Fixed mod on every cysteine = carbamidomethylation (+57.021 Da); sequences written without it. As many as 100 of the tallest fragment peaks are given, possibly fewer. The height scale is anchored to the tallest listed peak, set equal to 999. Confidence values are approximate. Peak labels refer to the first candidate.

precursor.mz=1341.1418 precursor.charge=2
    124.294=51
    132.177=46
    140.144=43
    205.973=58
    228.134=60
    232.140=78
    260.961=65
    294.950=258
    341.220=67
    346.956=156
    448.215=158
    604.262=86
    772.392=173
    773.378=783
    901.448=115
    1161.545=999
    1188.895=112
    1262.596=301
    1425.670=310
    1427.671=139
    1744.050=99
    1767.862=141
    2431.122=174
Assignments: 232.14: y(2), 448.22: y(4), 773.38: y(7), 901.45: y(8), 1161.55: y(10), 1262.60: y(11), 1425.67: y(12), 1767.86: y(15), 228.13: b(2), 341.22: b(3)
Top candidate: NLLENSGWITQYTPYQPEVSQ[+0.9840]GR
Chance of being right: 90%
Modified residues: deamidation on Q21; Formula: C119H177N31O40; Mass error: -2.9 ppm; Matched intensity: 67%; From protein: Glycine dehydrogenase (decarboxylating), mitochondrial (GLDC, P23378); Residues: 150-172; Protein's organism: Homo sapiens

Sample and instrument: The sample was prepared from Homo sapiens. Cleaved with trypsin. For these spectra the fragmentation method was HCD.